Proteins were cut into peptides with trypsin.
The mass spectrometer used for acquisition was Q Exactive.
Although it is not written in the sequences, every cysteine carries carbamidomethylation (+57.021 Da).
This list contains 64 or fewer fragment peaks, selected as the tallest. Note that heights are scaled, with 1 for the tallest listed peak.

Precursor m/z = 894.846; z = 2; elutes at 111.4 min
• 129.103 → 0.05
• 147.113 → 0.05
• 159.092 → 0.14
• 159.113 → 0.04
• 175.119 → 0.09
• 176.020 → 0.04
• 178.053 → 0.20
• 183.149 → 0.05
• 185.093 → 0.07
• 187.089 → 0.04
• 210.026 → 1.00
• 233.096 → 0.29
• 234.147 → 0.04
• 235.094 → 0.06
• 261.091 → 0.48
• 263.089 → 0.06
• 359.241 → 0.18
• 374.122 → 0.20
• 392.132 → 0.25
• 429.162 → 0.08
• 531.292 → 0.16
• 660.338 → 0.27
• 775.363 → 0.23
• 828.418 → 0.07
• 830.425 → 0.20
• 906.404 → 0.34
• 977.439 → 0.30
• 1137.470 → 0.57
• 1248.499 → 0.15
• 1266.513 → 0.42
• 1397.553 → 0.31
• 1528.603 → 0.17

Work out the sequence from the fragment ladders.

The precursor sits at m/z 894.846 with charge 2+, so the neutral mass is 1787.677 Da.

y ladder as read from the C-terminus, with water plus a proton (19.018) as the base:
y1 175.119: +156.101 = R
y3 359.241: +184.122 = tentatively A + L/I, order unknown
y5 531.292: +172.051 = tentatively D + G, order unknown
y6 660.338: +129.046 = E
y7 775.363: +115.025 = D
y8 906.404: +131.041 = M
y9 977.439: +71.035 = A
y10 1137.470: +160.031 = C(+57.02)
y11 1266.513: +129.043 = E
y12 1397.553: +131.040 = M
y13 1528.603: +131.050 = M
Going from the last y ion to the whole peptide (MH+): 260.08 = tentatively E + M, order unknown

From the N-terminus, the b series, with one proton (1.007) as its origin:
b2 261.091: +260.084 = tentatively E + M, order unknown
b3 392.132: +131.041 = M

The steps fix [260.084]MMECAMDE[172.051][184.122]R, where a mass stands for residues that they leave open.

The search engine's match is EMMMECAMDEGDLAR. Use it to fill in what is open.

260.084 = EM (calculated 260.083)
172.051 = GD (calculated 172.048)
184.122 = LA (calculated 184.121)
Total: 1787.666 Da calculated, 1787.677 Da from the precursor.

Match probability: 90%
Peaks accounted for: 1137.470 = y10, 261.091 = b2, 1266.513 = y11, 906.404 = y8, 1397.553 = y12, 977.439 = y9, 233.096 = a2, 660.338 = y6, 392.132 = b3, 775.363 = y7, 374.122 = b3-H2O, 359.241 = y3, 1528.603 = y13, 531.292 = y5, 1248.499 = y11-H2O, 175.119 = y1, 263.089 = MM internal, 235.094 = MM-CO internal